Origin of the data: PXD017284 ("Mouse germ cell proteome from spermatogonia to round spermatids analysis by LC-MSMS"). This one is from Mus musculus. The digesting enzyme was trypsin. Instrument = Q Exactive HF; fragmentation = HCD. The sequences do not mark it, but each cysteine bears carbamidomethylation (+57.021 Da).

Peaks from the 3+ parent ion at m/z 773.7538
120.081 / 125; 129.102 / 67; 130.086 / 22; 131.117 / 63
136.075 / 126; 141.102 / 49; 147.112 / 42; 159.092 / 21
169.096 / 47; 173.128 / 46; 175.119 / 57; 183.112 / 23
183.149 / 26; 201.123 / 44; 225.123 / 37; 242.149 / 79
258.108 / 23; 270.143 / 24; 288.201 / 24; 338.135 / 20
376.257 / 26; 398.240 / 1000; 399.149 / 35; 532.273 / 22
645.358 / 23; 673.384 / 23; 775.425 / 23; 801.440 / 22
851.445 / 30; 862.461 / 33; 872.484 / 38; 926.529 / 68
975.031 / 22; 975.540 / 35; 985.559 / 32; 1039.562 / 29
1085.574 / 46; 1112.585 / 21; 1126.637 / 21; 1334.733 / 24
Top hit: IQESLSVEVAHSLPALLEQQK (prob. 0.90)
Mods: none; Elemental formula: C102H171N27O34; Intensity explained: 19%; Cleavages seen: 8 of 20; Protein match: Nesprin-2 (Syne2, Q6ZWQ0); Position in protein: 5599-5619; Measured neutral mass: 2318.240 Da
Ions assigned:
129.10: y1-H2O
130.09: y1-NH3
147.11: y1
225.12: b2-NH3
242.15: b2
532.27: y4
645.36: y5
926.53: y8
975.03: y18(2+)
975.54: y18(2+)+i
1039.56: y19(2+)
1126.64: y10
1334.73: y12